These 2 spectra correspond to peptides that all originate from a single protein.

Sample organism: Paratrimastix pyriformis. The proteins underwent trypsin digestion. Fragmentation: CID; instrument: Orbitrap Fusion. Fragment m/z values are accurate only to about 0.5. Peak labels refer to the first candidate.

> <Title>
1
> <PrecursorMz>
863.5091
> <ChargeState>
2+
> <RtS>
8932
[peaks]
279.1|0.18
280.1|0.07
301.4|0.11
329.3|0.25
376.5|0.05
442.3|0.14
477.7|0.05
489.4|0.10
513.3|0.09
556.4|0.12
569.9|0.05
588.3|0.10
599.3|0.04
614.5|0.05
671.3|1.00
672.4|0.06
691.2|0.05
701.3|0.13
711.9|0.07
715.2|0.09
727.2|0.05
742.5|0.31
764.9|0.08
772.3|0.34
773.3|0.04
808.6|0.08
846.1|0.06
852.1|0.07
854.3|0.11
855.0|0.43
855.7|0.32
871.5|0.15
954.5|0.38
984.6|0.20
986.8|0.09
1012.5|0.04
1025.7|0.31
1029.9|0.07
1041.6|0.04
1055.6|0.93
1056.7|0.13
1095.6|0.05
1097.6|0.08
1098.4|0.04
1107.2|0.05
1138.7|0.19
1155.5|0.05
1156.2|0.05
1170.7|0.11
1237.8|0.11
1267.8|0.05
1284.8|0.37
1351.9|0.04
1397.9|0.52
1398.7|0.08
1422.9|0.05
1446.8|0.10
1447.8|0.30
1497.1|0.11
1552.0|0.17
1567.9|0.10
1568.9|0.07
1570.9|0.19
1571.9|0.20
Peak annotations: 489.4 = y4 | 588.3 = y5 | 701.3 = y6 | 772.3 = y7 | 871.5 = y8 | 984.6 = y9 | 1055.6 = y10 | 1170.7 = y11 | 1284.8 = y12 | 1397.9 = y13 | 329.3 = b1 | 442.3 = b2 | 556.4 = b3 | 671.3 = b4 | 742.5 = b5 | 954.5 = b7 | 1025.7 = b8 | 1138.7 = b9 | 1237.8 = b10 | 1351.9 = b11 | 1422.9 = b12 | 1552.0 = b13 | 1267.8 = y12-NH3 | 301.4 = a1 | 855.0 = parent-H2O^2 | 672.4 = b4 iso1 | 773.3 = y7 iso1 | 1056.7 = y10 iso1 | 1398.7 = y13 iso1
Best hit: (tmt)-VLNDALVAIVNAER (99%)

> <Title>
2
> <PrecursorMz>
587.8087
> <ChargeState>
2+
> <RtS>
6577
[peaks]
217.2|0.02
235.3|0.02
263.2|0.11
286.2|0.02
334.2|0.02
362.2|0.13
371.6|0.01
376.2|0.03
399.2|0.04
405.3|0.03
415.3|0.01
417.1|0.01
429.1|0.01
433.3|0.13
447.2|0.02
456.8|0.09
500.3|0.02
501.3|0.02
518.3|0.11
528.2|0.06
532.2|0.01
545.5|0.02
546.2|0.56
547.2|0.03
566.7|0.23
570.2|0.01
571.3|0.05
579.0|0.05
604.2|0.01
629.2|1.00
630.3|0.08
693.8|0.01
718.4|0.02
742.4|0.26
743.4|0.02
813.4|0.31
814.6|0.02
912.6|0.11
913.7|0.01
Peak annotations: 629.2 = y5 | 742.4 = y6 | 813.4 = y7 | 912.6 = y8 | 456.8 = y8^2 | 263.2 = b2 | 362.2 = b3 | 433.3 = b4 | 546.2 = b5 | 286.2 = y2-H2O | 399.2 = y3-H2O | 528.2 = b5-H2O | 235.3 = a2 | 334.2 = a3 | 405.3 = a4 | 518.3 = a5 | 579.0 = parent-H2O^2 | 547.2 = b5 iso1 | 630.3 = y5 iso1 | 743.4 = y6 iso1 | 814.6 = y7 iso1 | 913.7 = y8 iso1
Best hit: FDVALPDIER (99%)

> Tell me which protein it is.
40S ribosomal protein S15a (PAPYR_7489, A0ABQ8UJZ8).

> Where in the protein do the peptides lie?
VLNDALVAIVNAER (6-19), FDVALPDIER (79-88).

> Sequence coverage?
They account for 24 of the protein's 130 residues (18%).